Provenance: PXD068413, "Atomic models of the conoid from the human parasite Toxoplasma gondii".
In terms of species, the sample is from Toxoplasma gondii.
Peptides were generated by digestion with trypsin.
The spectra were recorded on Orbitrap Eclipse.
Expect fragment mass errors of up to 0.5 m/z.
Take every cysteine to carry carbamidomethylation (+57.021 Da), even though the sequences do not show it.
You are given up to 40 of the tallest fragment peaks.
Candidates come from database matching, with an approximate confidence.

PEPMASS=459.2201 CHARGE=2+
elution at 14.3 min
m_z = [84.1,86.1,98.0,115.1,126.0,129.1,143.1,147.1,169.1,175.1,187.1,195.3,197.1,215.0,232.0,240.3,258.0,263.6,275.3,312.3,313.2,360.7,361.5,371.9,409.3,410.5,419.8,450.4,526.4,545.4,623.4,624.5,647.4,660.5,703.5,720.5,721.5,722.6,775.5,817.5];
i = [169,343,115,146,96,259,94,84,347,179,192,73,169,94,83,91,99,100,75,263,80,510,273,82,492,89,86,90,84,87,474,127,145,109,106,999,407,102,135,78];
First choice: AADDAIEGR
Confidence in the match: confident, 99%
Runners-up: none in contention
Chemical formula: C36H60N12O16
Calculated mass: 916.4250 Da
Error: +0.7 ppm
Share of listed intensity explained: 23%
Cleavages seen: 6 of 8
Source protein: Splicing factor SF2 (SF2, S8FCU4)
Residues: 71-79
Taxon: Toxoplasma gondii
Neutral mass: 916.426 Da
Order not shown by the fragments: A5-I6
Annotated peaks: 175.1 y1, 232.0 y2, 361.5 y3, 545.4 y5, 660.5 y6, 775.5 y7, 143.1 b2, 258.0 b3, 240.3 b3-H2O, 115.1 a2, 450.4 precursor-H2O(2+), 86.1 immonium L/I